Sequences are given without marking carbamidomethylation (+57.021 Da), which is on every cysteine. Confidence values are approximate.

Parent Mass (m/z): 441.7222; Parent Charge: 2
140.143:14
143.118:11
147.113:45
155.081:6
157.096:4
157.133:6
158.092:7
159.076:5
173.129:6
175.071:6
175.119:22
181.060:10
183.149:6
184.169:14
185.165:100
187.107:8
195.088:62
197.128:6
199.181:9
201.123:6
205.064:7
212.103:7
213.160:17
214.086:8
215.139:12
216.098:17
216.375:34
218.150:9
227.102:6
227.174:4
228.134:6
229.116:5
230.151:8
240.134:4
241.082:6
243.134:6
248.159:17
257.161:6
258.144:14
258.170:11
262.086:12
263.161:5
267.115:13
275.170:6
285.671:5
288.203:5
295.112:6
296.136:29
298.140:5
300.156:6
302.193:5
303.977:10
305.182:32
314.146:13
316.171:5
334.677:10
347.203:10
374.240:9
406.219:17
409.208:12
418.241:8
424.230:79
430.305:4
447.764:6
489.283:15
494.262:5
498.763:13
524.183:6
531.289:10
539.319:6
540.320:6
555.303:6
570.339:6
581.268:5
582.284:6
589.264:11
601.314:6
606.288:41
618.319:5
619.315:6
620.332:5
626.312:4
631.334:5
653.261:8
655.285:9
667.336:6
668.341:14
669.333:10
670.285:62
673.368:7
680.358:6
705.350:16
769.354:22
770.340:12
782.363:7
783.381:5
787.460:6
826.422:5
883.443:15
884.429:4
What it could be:
1) LVNM(+15.99)FDK [80%]
2) LVCTDFK [10%]
Different peptides fit this precursor.
Precursor neutral mass: 881.430 Da
Peak labels, assuming the first:
m/z 147.113: y1
m/z 409.208: y3
m/z 670.285: y5
m/z 769.354: y6
m/z 213.160: b2
m/z 606.288: y5-CH4SO
m/z 653.261: y5-NH3
m/z 185.165: a2
m/z 524.183: int(NM(+15.99)FD)
Likely interfering peptide: KLAPEYEAAATR [z=3] - y1 175.119, y3 347.203, y4 418.241, b5 539.319, y6 618.319

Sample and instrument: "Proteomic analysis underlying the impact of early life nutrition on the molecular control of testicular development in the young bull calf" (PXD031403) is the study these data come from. The biological source of the sample is Bos taurus. Recorded for this sample: material: testes parenchyma. The digestion used trypsin. Instrument: Q Exactive; fragmentation: HCD.